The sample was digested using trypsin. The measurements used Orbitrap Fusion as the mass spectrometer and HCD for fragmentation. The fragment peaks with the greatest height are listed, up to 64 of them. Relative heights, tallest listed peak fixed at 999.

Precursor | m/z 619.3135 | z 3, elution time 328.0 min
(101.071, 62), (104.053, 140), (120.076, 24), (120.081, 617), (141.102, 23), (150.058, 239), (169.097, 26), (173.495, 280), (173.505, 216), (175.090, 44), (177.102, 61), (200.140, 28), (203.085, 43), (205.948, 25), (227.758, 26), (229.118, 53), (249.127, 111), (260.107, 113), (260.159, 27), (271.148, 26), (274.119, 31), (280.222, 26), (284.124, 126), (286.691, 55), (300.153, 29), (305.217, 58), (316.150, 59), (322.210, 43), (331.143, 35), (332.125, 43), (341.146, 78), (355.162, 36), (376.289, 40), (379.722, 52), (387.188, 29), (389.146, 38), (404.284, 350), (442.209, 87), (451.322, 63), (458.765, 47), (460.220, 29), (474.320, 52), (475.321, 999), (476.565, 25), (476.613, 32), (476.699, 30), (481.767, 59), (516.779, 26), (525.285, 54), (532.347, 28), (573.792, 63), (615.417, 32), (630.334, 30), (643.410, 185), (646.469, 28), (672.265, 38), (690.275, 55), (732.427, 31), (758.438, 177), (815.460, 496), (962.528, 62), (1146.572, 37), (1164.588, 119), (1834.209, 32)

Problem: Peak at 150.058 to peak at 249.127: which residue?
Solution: The match is valine (V): gap 99.069, residue mass 99.068.

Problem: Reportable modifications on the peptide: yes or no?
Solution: Yes. Modification entry: a TMTpro tag on the N-terminus.

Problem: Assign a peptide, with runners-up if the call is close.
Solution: [TMTpro]-VAPADGFSDLAMQVM
Assignment confidence: 99%

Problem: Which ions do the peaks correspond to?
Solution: 475.321 is b2 | 120.081 is F immonium | 815.460 is b6 | 404.284 is b1 | 150.058 is y1 | 643.410 is b4 | 758.438 is b5 | 104.053 is M immonium | 284.124 is int(PAD) | 1164.588 is b9 | 260.107 is int(MQ) | 249.127 is y2 | 341.146 is int(PADG) | 962.528 is b7 | 101.071 is Q immonium | 316.150 is int(SDL) | 305.217 is cleaved tag | 229.118 is int(DL) | 175.090 is int(AM-CO) | 203.085 is int(AM) | 376.289 is a1 | 1146.572 is b9-H2O | 355.162 is int(APAD) | 331.143 is int(AMQ) | 615.417 is a4 | 387.188 is int(SDLA) | 300.153 is int(DLA) | 169.097 is int(AP) | 141.102 is int(AP-CO)

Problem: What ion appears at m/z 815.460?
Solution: m/z 815.460 is assigned as b6, that is, the first 6 residues (VAPADG), charge 1+.

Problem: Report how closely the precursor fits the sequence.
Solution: The deviation from the calculated m/z of 619.3133 is +0.3 ppm.

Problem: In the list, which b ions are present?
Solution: b1, b2, b4, b5, b6, b7 and b9.

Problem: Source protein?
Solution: Golgi apparatus protein 1 (Glg1, Q61543), residues 1121 to 1135.